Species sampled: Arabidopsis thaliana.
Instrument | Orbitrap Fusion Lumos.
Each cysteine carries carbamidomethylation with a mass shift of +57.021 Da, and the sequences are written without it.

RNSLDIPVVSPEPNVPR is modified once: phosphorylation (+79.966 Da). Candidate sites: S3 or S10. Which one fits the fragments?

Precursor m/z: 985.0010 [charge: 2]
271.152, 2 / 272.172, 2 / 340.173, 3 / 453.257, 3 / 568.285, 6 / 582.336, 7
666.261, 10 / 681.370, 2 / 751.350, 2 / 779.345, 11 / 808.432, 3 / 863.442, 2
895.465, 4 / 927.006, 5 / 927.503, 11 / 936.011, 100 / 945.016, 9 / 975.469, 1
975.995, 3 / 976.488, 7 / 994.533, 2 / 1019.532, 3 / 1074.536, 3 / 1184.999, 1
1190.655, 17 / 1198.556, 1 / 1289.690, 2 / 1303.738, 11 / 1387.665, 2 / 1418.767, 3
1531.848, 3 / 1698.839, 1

The fragment evidence, b6 at 779.345, y11 at 1190.655 and y12 at 1303.738, agrees with S3 but not with S10. Answer: S3 (RNS(+79.97)LDIPVVSPEPNVPR).

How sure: 99%
Peak assignments:
- 271.15: b2
- 272.17: y2
- 340.17: b3-H3PO4
- 453.26: b4-H3PO4
- 568.29: b5-H3PO4
- 582.34: y5
- 666.26: b5
- 681.37: b6-H3PO4
- 751.35: a6
- 779.35: b6
- 808.43: y7
- 895.47: y8
- 936.01: prec-H3PO4(2+)
- 975.47: b8
- 976.00: prec-H2O(2+)
- 976.49: prec-NH3(2+)
- 994.53: y9
- 1074.54: b9
- 1190.66: y11
- 1289.69: b12-H3PO4
- 1303.74: y12
- 1387.67: b12
- 1418.77: y13
- 1531.85: y14
- 1698.84: y15